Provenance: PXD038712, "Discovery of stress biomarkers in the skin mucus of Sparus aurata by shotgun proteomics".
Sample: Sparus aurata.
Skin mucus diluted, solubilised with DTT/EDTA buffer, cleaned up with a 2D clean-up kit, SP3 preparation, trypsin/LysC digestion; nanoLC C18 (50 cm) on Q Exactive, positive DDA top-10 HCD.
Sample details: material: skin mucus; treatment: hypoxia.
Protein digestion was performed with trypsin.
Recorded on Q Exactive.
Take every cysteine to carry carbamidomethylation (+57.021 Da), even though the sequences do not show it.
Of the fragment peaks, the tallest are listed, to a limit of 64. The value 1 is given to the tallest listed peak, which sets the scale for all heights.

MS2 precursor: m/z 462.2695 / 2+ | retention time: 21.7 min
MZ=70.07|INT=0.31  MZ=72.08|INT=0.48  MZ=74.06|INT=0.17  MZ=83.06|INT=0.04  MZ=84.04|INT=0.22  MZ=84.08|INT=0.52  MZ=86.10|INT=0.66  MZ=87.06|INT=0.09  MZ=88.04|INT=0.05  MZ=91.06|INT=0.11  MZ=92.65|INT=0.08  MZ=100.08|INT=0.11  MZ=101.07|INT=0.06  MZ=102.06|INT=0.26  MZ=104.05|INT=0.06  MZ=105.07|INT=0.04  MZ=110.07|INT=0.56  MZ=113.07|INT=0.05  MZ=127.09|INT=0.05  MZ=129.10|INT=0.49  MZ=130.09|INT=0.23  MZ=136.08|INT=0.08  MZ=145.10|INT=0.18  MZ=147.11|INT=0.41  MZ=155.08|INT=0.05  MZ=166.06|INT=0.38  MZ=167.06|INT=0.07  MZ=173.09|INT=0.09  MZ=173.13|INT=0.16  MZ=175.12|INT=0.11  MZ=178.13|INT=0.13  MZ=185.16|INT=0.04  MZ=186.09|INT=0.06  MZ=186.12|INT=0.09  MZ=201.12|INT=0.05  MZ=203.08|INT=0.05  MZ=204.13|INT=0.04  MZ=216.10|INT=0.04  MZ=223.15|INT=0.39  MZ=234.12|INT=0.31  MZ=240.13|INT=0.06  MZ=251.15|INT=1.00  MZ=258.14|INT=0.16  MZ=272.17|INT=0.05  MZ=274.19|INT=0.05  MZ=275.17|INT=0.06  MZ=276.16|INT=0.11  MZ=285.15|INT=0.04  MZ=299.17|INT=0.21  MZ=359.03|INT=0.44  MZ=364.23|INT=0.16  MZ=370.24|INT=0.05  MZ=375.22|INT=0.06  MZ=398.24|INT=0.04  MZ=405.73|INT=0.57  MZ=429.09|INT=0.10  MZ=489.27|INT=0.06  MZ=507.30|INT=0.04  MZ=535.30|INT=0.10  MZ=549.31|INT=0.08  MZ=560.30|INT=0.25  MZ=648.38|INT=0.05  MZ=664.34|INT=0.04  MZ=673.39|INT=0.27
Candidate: LHIANVEK, confident
Modified residues: none
Chemical formula: C41H70N12O12
Calculated monoisotopic mass: 922.5236 Da
Error: +0.9 ppm
Cleavages seen: 7 of 7
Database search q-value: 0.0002
Protein match: RNA binding motif protein 4.3 (LOC115589474, A0A671XUQ8)
Residues: 81-88
Organism: Sparus aurata
Measured neutral mass: 922.524 Da
Labelled peaks: b2 (251.15), imm L/I (86.10), y7++ (405.73), imm H (110.07), imm K-NH3 (84.08), y1-H2O (129.10), imm V (72.08), y1 (147.11), a2 (223.15), y6 (673.39), imm E (102.06), y5 (560.30), y1-NH3 (130.09), imm E-H2O (84.04), internal IAN (299.17), y2-H2O (258.14), b3 (364.23), y2 (276.16), imm N (87.06), b5 (549.31), y4 (489.27), internal AN (186.09), y3 (375.22), b6 (648.38), internal ANV (285.15), internal IANV (398.24)